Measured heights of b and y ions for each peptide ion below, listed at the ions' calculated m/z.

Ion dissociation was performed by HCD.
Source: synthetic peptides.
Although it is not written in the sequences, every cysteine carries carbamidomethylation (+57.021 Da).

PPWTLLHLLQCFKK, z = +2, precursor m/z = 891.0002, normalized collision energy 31
147.113 10 y1
275.208 22 y2
381.192 13 b3
479.779 9 b8 2+
482.240 10 b4
536.321 13 b9 2+
582.307 20 y4
595.324 19 b5
600.350 25 b10 2+
680.366 32 b11 2+
708.408 43 b6
710.365 16 y5
753.900 7 b12 2+
793.947 26 y12 2+
817.947 49 b13 2+
823.449 21 y6
842.474 100 y13 2+
845.467 25 b7
936.534 20 y7
958.551 20 b8
1071.635 17 b9
1073.592 52 y8
1186.677 22 y9
1199.693 20 b10
1400.808 22 y11
1506.793 11 b12
1586.888 13 y12

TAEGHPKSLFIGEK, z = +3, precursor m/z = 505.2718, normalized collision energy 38
147.113 46 y1
167.092 33 y3 2+
173.092 55 b2
276.155 11 y2
333.177 68 y3
446.261 36 y4
461.274 7 y8 2+
496.215 4 b5
509.800 16 y9 2+
578.330 9 y10 2+
593.329 26 y5
606.840 11 y11 2+
671.362 20 y12 2+
706.413 13 y6
706.880 17 y13 2+
793.445 39 y7
921.540 15 y8
1018.593 100 y9

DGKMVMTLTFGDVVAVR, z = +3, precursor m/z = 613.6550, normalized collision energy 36
175.119 64 y1
345.224 34 y3
432.191 8 b4
444.293 49 y4
531.260 10 b5
543.361 70 y5
658.388 37 y6
662.300 14 b6
715.410 100 y7
763.348 13 b7
862.478 59 y8
963.526 35 y9

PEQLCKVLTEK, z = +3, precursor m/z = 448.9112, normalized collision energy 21
147.113 30 y1
227.103 27 b2
276.155 5 y2
295.181 10 y5 2+
355.161 23 b3
359.229 10 y6 2+
377.203 23 y3
378.689 6 b6 2+
428.223 32 b7 2+
439.244 12 y7 2+
468.245 20 b4
484.765 7 b8 2+
490.287 58 y4
495.786 15 y8 2+
535.289 5 b9 2+
559.816 64 y9 2+
589.356 53 y5
599.810 22 b10 2+
624.337 100 y10 2+
628.276 28 b5
717.451 14 y6
756.371 18 b6
855.439 2 b7
877.481 2 y7

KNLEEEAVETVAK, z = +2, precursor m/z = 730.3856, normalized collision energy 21
147.113 33 y1
218.150 75 y2
243.145 26 b2
317.218 13 y3
356.229 29 b3
418.266 39 y4
485.272 32 b4
521.756 4 b9 2+
547.309 26 y5
572.280 17 b10 2+
609.317 4 y11 2+
614.314 19 b5
621.814 7 b11 2+
646.377 19 y6
657.333 15 b12 2+
666.338 27 y12 2+
717.414 31 y7
743.357 17 b6
814.394 15 b7
846.457 30 y8
913.463 21 b8
975.499 49 y9
1042.505 23 b9
1104.542 34 y10
1143.553 9 b10
1217.626 40 y11
1242.621 23 b11
1313.658 24 b12
1331.669 100 y12